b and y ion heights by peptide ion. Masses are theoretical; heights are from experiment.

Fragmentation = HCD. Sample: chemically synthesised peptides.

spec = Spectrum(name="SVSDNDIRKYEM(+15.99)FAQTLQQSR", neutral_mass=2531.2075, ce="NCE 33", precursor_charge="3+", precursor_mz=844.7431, mz=[175.119,262.151,518.268,631.352,732.400,823.404,860.458,931.496,1072.531,1078.564,1225.599,1307.623,1354.642], rel=[33.8,24.4,29.6,22.0,63.5,58.6,62.2,100.0,20.3,79.1,19.8,28.4,26.5], label=["y1","y2","y4","y5","y6","y13^2","y7","y8","y17^2","y9","y10","b11","y11"])

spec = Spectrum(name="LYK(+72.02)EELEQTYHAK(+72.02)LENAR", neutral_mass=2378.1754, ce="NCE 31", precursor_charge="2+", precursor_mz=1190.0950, mz=[175.119,246.156,277.155,360.199,477.271,489.242,602.326,606.313,637.828,701.857,735.356,766.379,802.442,822.921,848.440,873.479,887.442,951.963,977.483,1010.538,1052.021,1103.039,1105.541,1133.553,1173.601,1206.589,1274.649,1369.652,1402.707,1506.711,1531.750,1577.748,1644.834,1773.877,1777.864,1890.948,1902.919], rel=[36.1,15.6,12.4,45.0,68.7,47.0,61.7,32.9,0.7,4.3,36.3,11.4,68.8,11.1,34.6,82.0,25.1,25.1,22.0,100.0,47.2,0.5,7.9,18.7,77.6,7.0,72.4,1.8,65.4,18.7,42.0,18.7,14.4,8.3,17.4,3.9,6.8], label=["y1","y2","b2","y3","b3","y4","y5","b4","y10^2","y11^2","b5","y12^2","y6","y13^2","b6","y7","y14^2","y15^2","b7","y8","y16^2","b17^2","b8","y17^2","y9","b9","y10","b10","y11","b11","y12","b12","y13","y14","b13","b14","y15"])

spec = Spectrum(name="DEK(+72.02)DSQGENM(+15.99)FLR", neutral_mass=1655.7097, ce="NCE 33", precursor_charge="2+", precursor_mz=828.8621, mz=[175.119,245.077,288.203,445.193,696.350,882.414,1010.472,1097.504,1212.531], rel=[100.0,34.2,54.0,56.6,36.8,75.6,28.2,32.2,31.2], label=["y1","b2","y2","b3","y5","y7","y8","y9","y10"])

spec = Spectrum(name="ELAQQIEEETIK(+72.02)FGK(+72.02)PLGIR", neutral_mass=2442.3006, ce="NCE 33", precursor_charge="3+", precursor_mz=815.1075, mz=[175.119,243.134,278.184,288.203,314.171,345.224,442.230,458.309,555.361,570.288,580.345,683.372,755.477,812.415,812.499,941.457,959.567,1070.500,1159.683,1171.548,1272.767], rel=[23.8,12.6,7.8,3.3,4.7,12.9,5.0,2.7,97.4,11.1,6.5,14.1,14.0,8.5,90.5,11.9,100.0,10.1,52.1,7.6,9.6], label=["y1","b2","y5^2","y2","b3","y3","b4","y4","y5","b5","y9^2","b6","y6","b7","y7","b8","y8","b9","y9","b10","y10"])

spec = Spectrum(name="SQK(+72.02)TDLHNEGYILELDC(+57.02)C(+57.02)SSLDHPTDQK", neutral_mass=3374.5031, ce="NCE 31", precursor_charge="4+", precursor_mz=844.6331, mz=[147.113,216.098,275.171,294.653,363.182,416.214,420.696,477.238,491.246,564.270,588.299,591.773,632.289,673.305,724.301,725.358,729.847,750.333,779.344,781.814,840.385,882.432,953.469,953.757,959.419,996.474,1040.501,1127.533,1168.512,1182.539,1268.570,1345.602,1372.618,1458.686,1562.621,1571.770,1700.813], rel=[54.0,79.0,100.0,1.5,16.8,62.3,3.9,1.4,39.5,14.9,71.2,25.1,1.7,18.1,1.2,56.6,9.0,5.1,2.5,32.7,34.8,4.9,5.6,21.5,12.4,1.1,19.8,26.5,13.3,24.7,2.7,18.2,8.6,7.3,5.7,2.0,1.1], label=["y1","b2","y2","y5^2","y6^2","b3","y7^2","y8^2","y4","y10^2","y5","b10^2","b5","b11^2","y12^2","y6","b12^2","b18^3","b19^3","y13^2","y7","b7","y8","y24^3","y16^2","b8","y9","y10","b19^2","b10","b21^2","b11","y23^2","b12","y13","b13","b14"])